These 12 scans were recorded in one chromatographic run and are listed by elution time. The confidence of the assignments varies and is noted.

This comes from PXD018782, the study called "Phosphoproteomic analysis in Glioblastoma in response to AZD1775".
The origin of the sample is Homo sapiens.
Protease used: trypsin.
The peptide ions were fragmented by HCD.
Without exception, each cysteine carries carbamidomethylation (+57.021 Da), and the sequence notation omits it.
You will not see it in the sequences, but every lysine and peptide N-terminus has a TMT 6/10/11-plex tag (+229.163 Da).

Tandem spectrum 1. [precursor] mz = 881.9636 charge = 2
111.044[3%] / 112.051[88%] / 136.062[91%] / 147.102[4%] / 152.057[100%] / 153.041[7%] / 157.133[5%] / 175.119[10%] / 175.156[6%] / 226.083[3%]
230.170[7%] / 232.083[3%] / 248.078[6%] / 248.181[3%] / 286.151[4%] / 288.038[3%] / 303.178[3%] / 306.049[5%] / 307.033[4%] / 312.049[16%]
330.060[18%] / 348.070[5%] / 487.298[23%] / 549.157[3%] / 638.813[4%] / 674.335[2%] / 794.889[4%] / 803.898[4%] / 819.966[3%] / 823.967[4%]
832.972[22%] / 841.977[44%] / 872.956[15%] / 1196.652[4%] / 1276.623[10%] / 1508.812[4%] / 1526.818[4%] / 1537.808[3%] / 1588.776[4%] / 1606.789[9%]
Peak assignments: 175.119 y1, 303.178 y2, 487.298 y4, 1276.623 b6, 638.813 b6^2, 674.335 b7^2, 286.151 y2-17, 832.972 precursor-98^2, 872.956 precursor-18^2, 230.170 whole tag
Ranking:
1) TKY[+79.9663]ETDAIQR [0.90]

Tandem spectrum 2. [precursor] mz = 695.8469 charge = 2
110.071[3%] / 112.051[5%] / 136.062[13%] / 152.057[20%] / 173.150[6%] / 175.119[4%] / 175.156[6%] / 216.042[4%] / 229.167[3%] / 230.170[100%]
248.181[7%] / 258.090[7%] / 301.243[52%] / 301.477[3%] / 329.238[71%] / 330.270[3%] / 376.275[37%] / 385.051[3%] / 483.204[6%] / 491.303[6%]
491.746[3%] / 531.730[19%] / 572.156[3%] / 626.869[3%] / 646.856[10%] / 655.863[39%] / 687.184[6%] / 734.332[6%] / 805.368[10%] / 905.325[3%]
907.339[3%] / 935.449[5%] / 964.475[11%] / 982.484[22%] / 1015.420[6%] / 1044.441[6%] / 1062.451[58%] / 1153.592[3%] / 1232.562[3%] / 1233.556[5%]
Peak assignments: 376.275 y1, 491.303 y2, 734.332 y3, 805.368 y4, 483.204 y5^2, 1062.451 y6, 531.730 y6^2, 329.238 b1, 1015.420 b6, 1044.441 y6-18, 301.243 a1, 646.856 precursor-98^2, 258.090 int. PC, 572.156 int. PCAY[+79.9663], 687.184 int. PCAY[+79.9663]D, 216.042 immonium Y(ph), 230.170 whole tag
Ranking:
1) VPCAY[+79.9663]DK [0.99]

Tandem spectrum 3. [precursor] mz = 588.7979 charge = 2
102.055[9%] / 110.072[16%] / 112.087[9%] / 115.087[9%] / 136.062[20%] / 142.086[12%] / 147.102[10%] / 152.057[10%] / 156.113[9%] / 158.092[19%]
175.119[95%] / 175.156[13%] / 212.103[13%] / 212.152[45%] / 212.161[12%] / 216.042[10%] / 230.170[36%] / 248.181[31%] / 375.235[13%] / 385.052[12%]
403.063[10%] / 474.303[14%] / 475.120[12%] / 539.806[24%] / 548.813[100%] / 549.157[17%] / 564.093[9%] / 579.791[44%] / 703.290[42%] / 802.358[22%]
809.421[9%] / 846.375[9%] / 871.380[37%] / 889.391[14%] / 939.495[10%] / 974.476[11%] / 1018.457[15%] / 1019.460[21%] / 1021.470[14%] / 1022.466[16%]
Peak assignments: 175.119 y1, 375.235 y3, 474.303 y4, 846.375 y6, 703.290 b3, 802.358 b4, 889.391 b5, 158.092 y1-17, 871.380 b5-18, 539.806 precursor-98^2, 579.791 precursor-18^2, 102.055 immonium E, 112.087 immonium R-17, 216.042 immonium Y(ph), 230.170 whole tag
Ranking:
1) TY[+79.9663]EVSLR [0.99]

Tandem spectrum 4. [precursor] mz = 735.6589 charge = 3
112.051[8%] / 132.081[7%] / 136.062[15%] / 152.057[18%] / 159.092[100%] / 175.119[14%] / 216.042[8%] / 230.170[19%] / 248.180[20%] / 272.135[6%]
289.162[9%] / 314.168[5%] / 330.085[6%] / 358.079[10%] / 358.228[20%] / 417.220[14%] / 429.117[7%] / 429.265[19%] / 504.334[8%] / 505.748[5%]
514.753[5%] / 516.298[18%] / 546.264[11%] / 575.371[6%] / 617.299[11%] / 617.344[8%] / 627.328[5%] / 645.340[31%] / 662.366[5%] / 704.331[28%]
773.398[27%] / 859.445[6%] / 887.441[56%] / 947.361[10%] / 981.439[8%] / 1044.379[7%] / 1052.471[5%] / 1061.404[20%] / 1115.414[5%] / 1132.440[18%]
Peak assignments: 175.119 y1, 289.162 y2, 417.220 y3, 546.264 y4, 617.299 y5, 704.331 y6, 947.361 y7, 1061.404 y8, 1132.440 y9, 358.228 b1, 429.265 b2, 516.298 b3, 645.340 b4, 773.398 b5, 887.441 b6, 272.135 y2-17, 1044.379 y8-17, 1115.414 y9-17, 627.328 b4-18, 617.344 a4, 859.445 a6, 330.085 int. NY[+79.9663]-28, 358.079 int. NY[+79.9663], 429.117 int. ANY[+79.9663], 159.092 immonium W, 216.042 immonium Y(ph), 230.170 whole tag
Ranking:
1) QASEQNWANY[+79.9663]SAEQNR [0.99]

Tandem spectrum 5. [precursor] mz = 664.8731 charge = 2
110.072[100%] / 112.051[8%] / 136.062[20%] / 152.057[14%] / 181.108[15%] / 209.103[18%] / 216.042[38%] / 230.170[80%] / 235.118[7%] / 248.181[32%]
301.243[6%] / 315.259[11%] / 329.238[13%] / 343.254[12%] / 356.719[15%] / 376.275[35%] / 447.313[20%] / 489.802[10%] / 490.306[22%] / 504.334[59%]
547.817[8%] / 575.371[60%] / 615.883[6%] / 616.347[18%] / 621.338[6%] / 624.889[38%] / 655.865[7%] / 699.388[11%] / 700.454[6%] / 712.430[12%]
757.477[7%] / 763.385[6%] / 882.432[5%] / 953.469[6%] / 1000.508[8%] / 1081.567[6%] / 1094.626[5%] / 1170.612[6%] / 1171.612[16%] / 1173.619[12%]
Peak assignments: 376.275 y1, 447.313 y2, 700.454 y5, 757.477 y6, 1000.508 y7, 329.238 b1, 882.432 b6, 953.469 b7, 301.243 a1, 615.883 precursor-98^2, 655.865 precursor-18^2, 216.042 immonium Y(ph), 230.170 whole tag
Ranking:
1) VY[+79.9663]GPGVAK [0.90]

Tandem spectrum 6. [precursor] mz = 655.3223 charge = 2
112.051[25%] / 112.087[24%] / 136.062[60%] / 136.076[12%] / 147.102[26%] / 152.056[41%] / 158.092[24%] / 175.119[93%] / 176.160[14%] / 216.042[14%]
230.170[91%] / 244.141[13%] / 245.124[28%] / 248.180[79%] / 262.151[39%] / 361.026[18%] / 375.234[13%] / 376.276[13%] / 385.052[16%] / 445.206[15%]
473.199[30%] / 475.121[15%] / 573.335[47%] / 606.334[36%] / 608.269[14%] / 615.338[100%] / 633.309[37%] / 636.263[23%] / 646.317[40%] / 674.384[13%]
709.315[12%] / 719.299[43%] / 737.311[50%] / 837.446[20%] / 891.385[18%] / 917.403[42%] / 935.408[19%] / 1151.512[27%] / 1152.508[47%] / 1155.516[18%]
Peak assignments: 175.119 y1, 262.151 y2, 375.234 y3, 573.335 y5, 674.384 y6, 837.446 y7, 473.199 b1, 636.263 b2, 737.311 b3, 935.408 b5, 158.092 y1-17, 244.141 y2-18, 245.124 y2-17, 719.299 b3-18, 917.403 b5-18, 445.206 a1, 608.269 a2, 709.315 a3, 606.334 precursor-98^2, 646.317 precursor-18^2, 112.087 immonium R-17, 136.076 immonium Y, 216.042 immonium Y(ph), 230.170 whole tag
Ranking:
1) Y[+79.9663]YTPTISR [0.99]

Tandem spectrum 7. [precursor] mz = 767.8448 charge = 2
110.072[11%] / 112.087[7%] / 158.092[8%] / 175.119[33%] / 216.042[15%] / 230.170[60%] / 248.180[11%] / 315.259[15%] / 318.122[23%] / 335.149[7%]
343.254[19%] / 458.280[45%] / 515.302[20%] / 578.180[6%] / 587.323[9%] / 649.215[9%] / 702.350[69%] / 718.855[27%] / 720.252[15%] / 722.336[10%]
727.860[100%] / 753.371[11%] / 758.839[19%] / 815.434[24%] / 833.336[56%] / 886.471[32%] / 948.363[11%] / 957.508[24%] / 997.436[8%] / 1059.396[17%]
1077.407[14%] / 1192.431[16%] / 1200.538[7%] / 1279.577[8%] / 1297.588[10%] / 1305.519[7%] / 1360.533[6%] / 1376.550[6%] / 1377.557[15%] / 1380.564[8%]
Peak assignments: 175.119 y1, 335.149 y2, 578.180 y3, 649.215 y4, 720.252 y5, 833.336 y6, 948.363 y7, 1077.407 y8, 1192.431 y9, 343.254 b1, 458.280 b2, 587.323 b3, 702.350 b4, 815.434 b5, 886.471 b6, 957.508 b7, 1200.538 b8, 158.092 y1-17, 318.122 y2-17, 1059.396 y8-18, 315.259 a1, 718.855 precursor-98^2, 758.839 precursor-18^2, 112.087 immonium R-17, 216.042 immonium Y(ph), 230.170 whole tag
Ranking:
1) LDEDLAAY[+79.9663]CR [0.99]

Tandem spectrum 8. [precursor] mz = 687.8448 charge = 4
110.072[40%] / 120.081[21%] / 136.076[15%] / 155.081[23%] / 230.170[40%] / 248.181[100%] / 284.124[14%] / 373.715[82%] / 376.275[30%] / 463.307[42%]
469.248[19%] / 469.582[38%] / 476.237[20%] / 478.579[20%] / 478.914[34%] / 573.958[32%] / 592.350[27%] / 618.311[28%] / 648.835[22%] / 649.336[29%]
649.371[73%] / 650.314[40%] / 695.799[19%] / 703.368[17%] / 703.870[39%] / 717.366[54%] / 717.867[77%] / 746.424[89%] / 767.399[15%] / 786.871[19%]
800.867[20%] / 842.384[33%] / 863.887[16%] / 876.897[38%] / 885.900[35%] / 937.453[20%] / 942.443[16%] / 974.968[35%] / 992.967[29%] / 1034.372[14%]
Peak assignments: 376.275 y1, 463.307 y2, 592.350 y3, 649.371 y4, 746.424 y5, 373.715 y5^2, 476.237 b2, 1034.372 b6, 695.799 b9^2, 800.867 b11^2, 842.384 b12-18^2, 885.900 b13-18^2, 942.443 b14-18^2, 992.967 b15-18^2, 284.124 int. PGE, 136.076 immonium Y, 230.170 whole tag
Ranking:
1) MDY[+79.9663]GEELRSPITSLTPGESK [0.90]

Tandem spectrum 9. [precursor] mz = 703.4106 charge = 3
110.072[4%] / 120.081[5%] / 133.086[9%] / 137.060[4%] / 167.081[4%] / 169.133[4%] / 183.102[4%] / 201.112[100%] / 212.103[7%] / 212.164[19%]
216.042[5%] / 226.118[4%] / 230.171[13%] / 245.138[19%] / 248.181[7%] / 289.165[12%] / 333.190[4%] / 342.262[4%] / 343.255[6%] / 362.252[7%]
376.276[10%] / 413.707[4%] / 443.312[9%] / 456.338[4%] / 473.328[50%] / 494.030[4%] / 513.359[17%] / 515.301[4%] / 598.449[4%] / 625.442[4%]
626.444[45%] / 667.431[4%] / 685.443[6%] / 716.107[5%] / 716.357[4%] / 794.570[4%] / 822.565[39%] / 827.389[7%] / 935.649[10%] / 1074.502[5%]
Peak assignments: 376.276 y1, 473.328 y2, 716.357 y3, 1074.502 y6, 343.255 b1, 456.338 b2, 513.359 b3, 626.444 b4, 822.565 b6, 935.649 b7, 827.389 y4-17, 598.449 a4, 794.570 a6, 216.042 immonium Y(ph), 230.171 whole tag
Ranking:
1) ILGIPVIVTEQY[+79.9663]PK [0.99]

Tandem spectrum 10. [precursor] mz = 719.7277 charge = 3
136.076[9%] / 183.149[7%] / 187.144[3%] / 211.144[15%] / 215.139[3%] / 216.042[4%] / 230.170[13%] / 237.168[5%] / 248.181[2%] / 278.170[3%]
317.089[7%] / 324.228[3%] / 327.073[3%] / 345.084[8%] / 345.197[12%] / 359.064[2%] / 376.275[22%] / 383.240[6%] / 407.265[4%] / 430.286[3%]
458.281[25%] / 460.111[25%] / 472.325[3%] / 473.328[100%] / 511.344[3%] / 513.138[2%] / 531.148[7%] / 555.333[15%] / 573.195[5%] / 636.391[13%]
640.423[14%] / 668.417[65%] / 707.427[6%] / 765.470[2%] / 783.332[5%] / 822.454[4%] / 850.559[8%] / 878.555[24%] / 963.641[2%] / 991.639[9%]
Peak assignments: 376.275 y1, 473.328 y2, 237.168 y2^2, 636.391 y3, 707.427 y4, 822.454 y5, 345.197 b1, 458.281 b2, 555.333 b3, 668.417 b4, 765.470 b5, 878.555 b6, 991.639 b7, 430.286 a2, 640.423 a4, 850.559 a6, 963.641 a7, 183.149 int. LP-28, 187.144 int. IT-28, 211.144 int. LP, 215.139 int. IT, 317.089 int. TY[+79.9663]-28, 324.228 int. LPI, 327.073 int. TY[+79.9663]-18, 345.084 int. TY[+79.9663], 359.064 int. Y[+79.9663]D, 460.111 int. TY[+79.9663]D, 531.148 int. TY[+79.9663]DA, 573.195 int. ITY[+79.9663]D, 783.332 int. PLITY[+79.9663]D, 136.076 immonium Y, 216.042 immonium Y(ph), 230.170 whole tag
Ranking:
1) DLPIPLITY[+79.9663]DAYPK [0.90]
2) DLPIPLIT[+79.9663]YDAYPK [0.10]
The fragments leave the site open.

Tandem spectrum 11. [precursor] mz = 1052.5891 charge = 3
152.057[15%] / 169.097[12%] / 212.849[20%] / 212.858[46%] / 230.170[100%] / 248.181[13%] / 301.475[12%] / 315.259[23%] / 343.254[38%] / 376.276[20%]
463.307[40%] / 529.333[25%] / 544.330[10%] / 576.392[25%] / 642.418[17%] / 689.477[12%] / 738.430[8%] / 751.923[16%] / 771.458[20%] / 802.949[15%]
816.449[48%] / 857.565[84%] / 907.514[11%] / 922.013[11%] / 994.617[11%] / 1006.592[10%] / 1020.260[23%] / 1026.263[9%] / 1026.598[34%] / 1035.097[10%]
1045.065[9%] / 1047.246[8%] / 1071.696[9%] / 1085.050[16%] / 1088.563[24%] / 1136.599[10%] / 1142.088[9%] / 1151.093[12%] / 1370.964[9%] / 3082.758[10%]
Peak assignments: 376.276 y1, 463.307 y2, 576.392 y3, 689.477 y4, 857.565 y6, 1071.696 y8, 343.254 b1, 529.333 b2, 642.418 b3, 771.458 b4, 1088.563 b7, 751.923 b9^2, 816.449 b10^2, 1085.050 b14-17^2, 315.259 a1, 169.097 int. PA, 544.330 int. GKE, 230.170 whole tag
Ranking:
1) LWLEAMDGKEPIY[+79.9663]TLPAIISK [0.99]

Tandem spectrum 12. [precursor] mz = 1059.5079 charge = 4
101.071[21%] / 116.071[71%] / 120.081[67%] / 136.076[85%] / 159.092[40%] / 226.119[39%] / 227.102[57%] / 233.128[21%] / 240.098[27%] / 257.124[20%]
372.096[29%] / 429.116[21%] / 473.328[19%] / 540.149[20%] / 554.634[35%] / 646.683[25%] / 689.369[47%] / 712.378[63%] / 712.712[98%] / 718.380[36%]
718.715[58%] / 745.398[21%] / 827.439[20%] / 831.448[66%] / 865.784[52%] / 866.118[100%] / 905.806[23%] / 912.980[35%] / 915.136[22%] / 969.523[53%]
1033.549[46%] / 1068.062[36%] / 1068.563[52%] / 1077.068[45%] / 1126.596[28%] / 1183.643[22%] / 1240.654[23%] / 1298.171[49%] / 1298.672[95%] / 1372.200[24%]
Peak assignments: 116.071 y1, 831.448 b10^2, 554.634 b10^3, 912.980 b11^2, 969.523 b12^2, 646.683 b12^3, 1033.549 b13^2, 689.369 b13^3, 1077.068 b14^2, 718.380 b14^3, 1126.596 b15^2, 1240.654 b17^2, 827.439 b17^3, 1298.171 b18^2, 865.784 b18^3, 226.119 y2-18, 227.102 y2-17, 1068.062 b14-18^2, 257.124 int. QQ, 372.096 int. QY[+79.9663], 429.116 int. GQY[+79.9663], 101.071 immonium Q, 120.081 immonium F, 136.076 immonium Y, 718.715 b14^3 isotope, 866.118 b18^3 isotope, 1068.563 b14-18^2 isotope, 1298.672 b18^2 isotope
Ranking:
1) EKAEERPTFDYLQSVLDDFYTATEGQY[+79.9663]QQQP [0.45]
2) EKAEERPTFDYLQSVLDDFY[+79.9663]TATEGQYQQQP [0.40]
The fragments leave the site open.